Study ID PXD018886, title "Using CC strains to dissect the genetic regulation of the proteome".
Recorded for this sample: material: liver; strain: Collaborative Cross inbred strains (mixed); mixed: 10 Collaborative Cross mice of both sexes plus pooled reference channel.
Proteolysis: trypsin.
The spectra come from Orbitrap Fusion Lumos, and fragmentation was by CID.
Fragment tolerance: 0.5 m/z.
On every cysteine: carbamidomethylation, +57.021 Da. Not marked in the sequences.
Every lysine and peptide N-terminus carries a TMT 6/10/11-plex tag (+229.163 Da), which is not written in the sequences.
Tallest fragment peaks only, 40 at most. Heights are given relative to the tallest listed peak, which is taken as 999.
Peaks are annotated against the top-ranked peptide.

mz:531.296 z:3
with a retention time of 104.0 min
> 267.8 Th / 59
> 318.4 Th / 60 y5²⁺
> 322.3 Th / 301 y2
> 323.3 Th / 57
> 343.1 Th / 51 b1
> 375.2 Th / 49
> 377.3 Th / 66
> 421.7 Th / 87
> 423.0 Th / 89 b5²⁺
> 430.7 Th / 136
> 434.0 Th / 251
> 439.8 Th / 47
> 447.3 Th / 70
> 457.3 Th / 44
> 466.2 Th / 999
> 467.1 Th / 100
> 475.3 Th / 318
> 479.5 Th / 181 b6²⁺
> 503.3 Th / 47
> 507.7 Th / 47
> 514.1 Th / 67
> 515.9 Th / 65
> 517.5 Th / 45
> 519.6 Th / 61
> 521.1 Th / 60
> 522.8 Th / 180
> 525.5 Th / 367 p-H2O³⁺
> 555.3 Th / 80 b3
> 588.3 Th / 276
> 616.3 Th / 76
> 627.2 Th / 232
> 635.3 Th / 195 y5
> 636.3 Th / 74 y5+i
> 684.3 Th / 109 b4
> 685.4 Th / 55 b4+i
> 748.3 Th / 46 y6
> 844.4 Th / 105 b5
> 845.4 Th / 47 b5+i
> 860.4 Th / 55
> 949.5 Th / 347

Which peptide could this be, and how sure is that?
{"ILVECLTPDFR": "firm, 99%"}

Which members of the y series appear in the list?
y2, y5 and y6.

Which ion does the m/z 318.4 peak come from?
You are looking at y5²⁺ at m/z 318.4, which corresponds to the last 5 residues (TPDFR), charge 2+.